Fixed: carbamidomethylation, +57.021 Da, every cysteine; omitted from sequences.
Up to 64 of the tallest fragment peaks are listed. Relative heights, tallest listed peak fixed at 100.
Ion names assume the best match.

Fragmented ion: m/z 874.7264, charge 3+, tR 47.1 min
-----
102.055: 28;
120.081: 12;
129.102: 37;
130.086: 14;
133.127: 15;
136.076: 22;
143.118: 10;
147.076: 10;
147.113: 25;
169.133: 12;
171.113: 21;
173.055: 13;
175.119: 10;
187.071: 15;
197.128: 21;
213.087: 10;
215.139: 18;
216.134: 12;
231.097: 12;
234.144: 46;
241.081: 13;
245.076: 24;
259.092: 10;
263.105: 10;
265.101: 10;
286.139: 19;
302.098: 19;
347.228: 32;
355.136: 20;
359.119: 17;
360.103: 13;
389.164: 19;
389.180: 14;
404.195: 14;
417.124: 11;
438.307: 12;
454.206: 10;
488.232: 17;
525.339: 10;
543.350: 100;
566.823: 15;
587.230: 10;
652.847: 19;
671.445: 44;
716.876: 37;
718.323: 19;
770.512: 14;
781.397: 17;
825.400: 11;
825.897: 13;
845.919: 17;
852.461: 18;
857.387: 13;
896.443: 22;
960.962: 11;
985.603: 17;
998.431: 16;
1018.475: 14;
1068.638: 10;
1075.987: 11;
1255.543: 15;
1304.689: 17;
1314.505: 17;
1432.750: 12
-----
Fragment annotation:
543.350	y5
234.144	y2
671.445	y6
129.102	y1-H2O
716.876	y14 2+
347.228	y3
102.055	Imm-E
147.113	y1
245.076	int(ED)
896.443	y17 2+
171.113	b2
197.128	int(PV)
286.139	b3
302.098	int(DGE)
652.847	y12 2+
215.139	y4-NH3 2+
985.603	y9
1304.689	y12
359.119	int(GDGE)
845.919	y16 2+
781.397	y15 2+
566.823	y10 2+
187.071	int(GE)
1018.475	y19 2+
130.086	y1-NH3
770.512	y7
173.055	int(GD)
360.103	int(EDD)
241.081	int(EE-H2O)
231.097	int(ET)
1432.750	y14
216.134	y2-H2O
169.133	int(PV-CO)
438.307	int(KPVL)
417.124	int(DGED)
1075.987	y20 2+
960.962	y18 2+
525.339	y5-H2O
213.087	int(ET-H2O)
587.230	b6
143.118	a2
1068.638	y10-CH4SO
259.092	int(EE)
First choice: IGDGEDDETEEGAGDM(ox)SQVKPVLSK (0.99)
Chemical formula: C106H172N28O47S | Calculated mass: 2621.1650 Da | Error: -2.9 ppm | Matched intensity: 74% | Cleavages seen: 18 of 24 | Protein match: C-Jun-amino-terminal kinase-interacting protein 3 (MAPK8IP3, Q9UPT6) | Location: 1296-1320 | Organism: Homo sapiens | Neutral mass: 2621.157 Da | Stretches of unproven order: I1-G2, G4-E5, G12-A13, G14-D15, S17-Q18, P21-V22

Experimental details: Taxonomy: Homo sapiens. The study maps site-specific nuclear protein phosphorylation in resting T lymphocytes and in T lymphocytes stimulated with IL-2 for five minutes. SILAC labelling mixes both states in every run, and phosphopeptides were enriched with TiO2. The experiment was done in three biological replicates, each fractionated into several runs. Conditions of this sample: material: T lymphocyte nuclei; extract: TiO2 phosphopeptide enrichment; silac mix: resting vs IL-2 stimulated 5 min. The proteins were cleaved with trypsin. Fragmentation technique: HCD.